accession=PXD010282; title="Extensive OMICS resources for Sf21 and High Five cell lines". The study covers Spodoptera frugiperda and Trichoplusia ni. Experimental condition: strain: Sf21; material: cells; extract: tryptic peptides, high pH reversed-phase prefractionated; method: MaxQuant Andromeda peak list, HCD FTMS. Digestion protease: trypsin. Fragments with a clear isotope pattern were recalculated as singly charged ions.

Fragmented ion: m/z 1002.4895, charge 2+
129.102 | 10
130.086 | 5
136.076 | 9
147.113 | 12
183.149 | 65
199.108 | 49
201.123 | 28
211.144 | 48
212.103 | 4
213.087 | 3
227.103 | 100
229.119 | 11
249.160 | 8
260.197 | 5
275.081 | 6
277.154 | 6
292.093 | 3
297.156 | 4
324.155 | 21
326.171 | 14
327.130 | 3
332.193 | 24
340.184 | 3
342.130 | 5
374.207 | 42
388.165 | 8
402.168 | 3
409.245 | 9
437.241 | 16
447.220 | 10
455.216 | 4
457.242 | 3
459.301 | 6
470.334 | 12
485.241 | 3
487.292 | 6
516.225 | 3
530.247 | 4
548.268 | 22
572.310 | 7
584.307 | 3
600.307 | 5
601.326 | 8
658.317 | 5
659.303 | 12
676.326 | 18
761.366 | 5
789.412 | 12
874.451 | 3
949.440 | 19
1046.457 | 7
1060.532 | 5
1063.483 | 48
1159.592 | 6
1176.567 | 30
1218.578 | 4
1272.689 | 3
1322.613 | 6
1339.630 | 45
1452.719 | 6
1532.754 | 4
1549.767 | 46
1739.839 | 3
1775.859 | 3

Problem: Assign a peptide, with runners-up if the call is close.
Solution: DLPEPIYINC[Carbamidomethyl]IQTDGQK [secure]

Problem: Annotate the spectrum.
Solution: 227.103 PE internal; 183.149 LP-CO internal; 199.108 PE-CO internal; 1063.483 y9; 211.144 LP internal; 1549.767 y13; 1339.630 y11; 374.207 PIY internal; 1176.567 y10; 201.123 a2; 332.193 y3; 548.268 y5; 324.155 PEP internal; 949.440 y8; 676.326 y6; 437.241 LPEP internal; 326.171 b3; 789.412 y7; 659.303 y6-NH3; 147.113 y1; 229.119 b2; 129.102 y1-H2O; 447.220 y4; 136.076 immonium Y; 388.165 INC[Carbamidomethyl] internal; 249.160 IY-CO internal; 1046.457 y9-NH3; 1322.613 y11-NH3; 277.154 IY internal; 275.081 NC[Carbamidomethyl] internal; 487.292 PIYI internal; 1452.719 y12; 600.307 PEPIY internal; 761.366 PIYINC[Carbamidomethyl] internal; 130.086 y1-NH3; 658.317 y6-H2O; 1532.754 y13-NH3; 455.216 b4; 516.225 NC[Carbamidomethyl]IQ internal; 1775.859 y15

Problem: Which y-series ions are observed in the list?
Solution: y1, y3, y4, y5, y6, y7, y8, y9, y10, y11, y12, y13 and y15.

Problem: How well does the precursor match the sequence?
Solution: The calculated m/z equals 1002.4908; accordingly, the error equals -1.3 ppm.

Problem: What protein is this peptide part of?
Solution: 39S ribosomal protein L37, mitochondrial (LOC113504867, A0A7E5WS78, Trichoplusia ni), residues 333 to 349.